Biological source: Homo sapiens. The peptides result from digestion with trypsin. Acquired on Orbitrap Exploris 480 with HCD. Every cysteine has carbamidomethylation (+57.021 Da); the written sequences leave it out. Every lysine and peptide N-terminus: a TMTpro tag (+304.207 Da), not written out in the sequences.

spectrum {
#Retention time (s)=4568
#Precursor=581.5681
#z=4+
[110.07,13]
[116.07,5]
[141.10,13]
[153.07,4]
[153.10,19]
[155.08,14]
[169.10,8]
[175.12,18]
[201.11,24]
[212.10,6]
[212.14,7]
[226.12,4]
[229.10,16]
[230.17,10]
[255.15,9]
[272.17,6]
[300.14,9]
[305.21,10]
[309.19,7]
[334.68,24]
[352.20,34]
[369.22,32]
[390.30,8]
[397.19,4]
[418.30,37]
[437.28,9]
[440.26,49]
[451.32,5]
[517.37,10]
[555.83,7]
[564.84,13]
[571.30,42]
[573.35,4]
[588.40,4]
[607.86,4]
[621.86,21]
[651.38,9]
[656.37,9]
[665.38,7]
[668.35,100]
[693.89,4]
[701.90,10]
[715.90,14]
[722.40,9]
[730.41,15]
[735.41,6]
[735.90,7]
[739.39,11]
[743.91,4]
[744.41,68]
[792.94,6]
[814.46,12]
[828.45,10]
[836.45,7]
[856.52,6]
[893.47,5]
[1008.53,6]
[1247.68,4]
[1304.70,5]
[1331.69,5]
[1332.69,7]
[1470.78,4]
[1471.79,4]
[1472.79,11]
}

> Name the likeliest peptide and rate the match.
1. IVAERPGTNSTGPAPMAPPR (firm)

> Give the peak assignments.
[(141.10, "int PA-CO"), (155.08, "int PG"), (169.10, "int PA"), (175.12, "y1"), (201.11, "int PM-CO"), (226.12, "int GPA"), (229.10, "int PM"), (255.15, "y2-NH3"), (272.17, "y2"), (300.14, "int APM"), (305.21, "whole tag"), (334.68, "y6++"), (352.20, "y3-NH3"), (369.22, "y3"), (390.30, "a1"), (397.19, "int PAPM"), (418.30, "b1"), (437.28, "b5++"), (440.26, "y4"), (517.37, "b2"), (555.83, "b8-H2O++"), (564.84, "b8++"), (571.30, "y5"), (588.40, "b3"), (621.86, "b9++"), (656.37, "b10-H2O++"), (665.38, "b10++"), (668.35, "y6"), (715.90, "b11++"), (735.41, "b12-H2O++"), (735.90, "b12-NH3++"), (739.39, "y7"), (744.41, "b12++"), (792.94, "b13++"), (828.45, "b14++"), (836.45, "y8"), (856.52, "b5-NH3"), (893.47, "y9"), (1470.78, "b12-NH3"), (1471.79, "b12-NH3 isotope")]

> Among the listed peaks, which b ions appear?
b1, b2, b3, b5, b8, b9, b10, b11, b12, b13 and b14.

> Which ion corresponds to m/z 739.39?
The signal at m/z 739.39 corresponds to y7, namely the last 7 residues (APMAPPR), charge 1+.

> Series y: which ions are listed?
y1, y2, y3, y4, y5, y6, y7, y8 and y9.